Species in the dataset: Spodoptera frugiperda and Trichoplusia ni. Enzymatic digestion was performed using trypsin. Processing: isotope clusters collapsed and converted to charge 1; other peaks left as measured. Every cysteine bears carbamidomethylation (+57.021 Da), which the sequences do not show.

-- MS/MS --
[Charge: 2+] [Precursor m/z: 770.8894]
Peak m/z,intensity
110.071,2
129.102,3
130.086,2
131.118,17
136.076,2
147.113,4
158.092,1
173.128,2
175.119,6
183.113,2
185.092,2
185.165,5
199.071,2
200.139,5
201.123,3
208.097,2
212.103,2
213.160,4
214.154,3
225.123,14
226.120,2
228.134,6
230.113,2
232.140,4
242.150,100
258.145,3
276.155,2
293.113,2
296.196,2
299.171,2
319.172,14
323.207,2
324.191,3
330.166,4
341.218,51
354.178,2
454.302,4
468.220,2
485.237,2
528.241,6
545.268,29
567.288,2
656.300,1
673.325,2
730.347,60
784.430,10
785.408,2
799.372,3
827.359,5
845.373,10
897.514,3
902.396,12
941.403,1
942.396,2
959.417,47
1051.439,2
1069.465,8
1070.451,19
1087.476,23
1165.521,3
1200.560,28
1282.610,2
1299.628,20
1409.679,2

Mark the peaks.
{"y1 +R": 175.119, "y2 +G": 232.140, "y3 +S": 319.172, "y5 +PE": 545.268, "y6 +Q": 673.325, "y7 +G": 730.347, "y8 +N(+0.98)": 845.373, "y9 +G": 902.396, "y10 +G": 959.417, "y11 +Q": 1087.476, "y12 +L": 1200.560, "y13 +V": 1299.628, "b2 +IQ": 242.150, "b3 +V": 341.218, "b4 +L": 454.302, "y1-NH3": 158.092, "y5-NH3": 528.241, "y6-NH3": 656.300, "y8-H2O": 827.359, "y10-H2O": 941.403, "y10-NH3": 942.396, "y11-H2O": 1069.465, "y11-NH3": 1070.451, "y13-NH3": 1282.610, "y14-H2O": 1409.679, "b2-NH3": 225.123, "b3-H2O": 323.207, "b3-NH3": 324.191, "a2": 214.154, "internal VL-CO": 185.165, "internal QV-CO": 200.139, "internal VL": 213.160, "internal QP": 226.120, "internal QV": 228.134, "internal LQG": 299.171}

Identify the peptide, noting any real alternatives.
1. IQVLQGGN(+0.98)GQPESGR (near certain)

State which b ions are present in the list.
b2, b3 and b4.

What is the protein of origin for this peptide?
Protein CDV3 homolog (LOC118279945, A0A2H1W611, Spodoptera frugiperda), residues 79 to 93.

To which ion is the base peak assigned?
m/z 242.150, ion b2, the first 2 residues (IQ), charge 1+.

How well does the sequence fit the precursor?
With a calculated m/z of 770.8893, the error comes to +0.1 ppm.